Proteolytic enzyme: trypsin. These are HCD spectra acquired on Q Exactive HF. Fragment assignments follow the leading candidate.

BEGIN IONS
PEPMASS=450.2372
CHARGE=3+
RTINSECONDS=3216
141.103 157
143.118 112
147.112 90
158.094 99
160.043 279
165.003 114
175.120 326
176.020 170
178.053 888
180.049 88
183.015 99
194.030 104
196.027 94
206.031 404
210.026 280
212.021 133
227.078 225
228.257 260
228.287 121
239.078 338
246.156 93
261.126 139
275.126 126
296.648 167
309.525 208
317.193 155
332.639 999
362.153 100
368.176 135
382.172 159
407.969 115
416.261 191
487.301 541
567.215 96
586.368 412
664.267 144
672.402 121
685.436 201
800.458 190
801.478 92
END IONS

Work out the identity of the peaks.
- y1, 175.120
- y2, 246.156
- y3, 317.193
- y4, 416.261
- y5, 487.301
- y6, 586.368
- b7(2+), 382.172
- y1-NH3, 158.094

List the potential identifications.
PVNEHDAVAVAAR
Estimated probability: 99%

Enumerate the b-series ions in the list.
b7.

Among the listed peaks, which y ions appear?
y1, y2, y3, y4, y5 and y6.

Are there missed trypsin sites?
Missed sites: 0.

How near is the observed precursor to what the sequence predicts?
The calculated value is m/z 450.2371, and the resulting error is +0.2 ppm.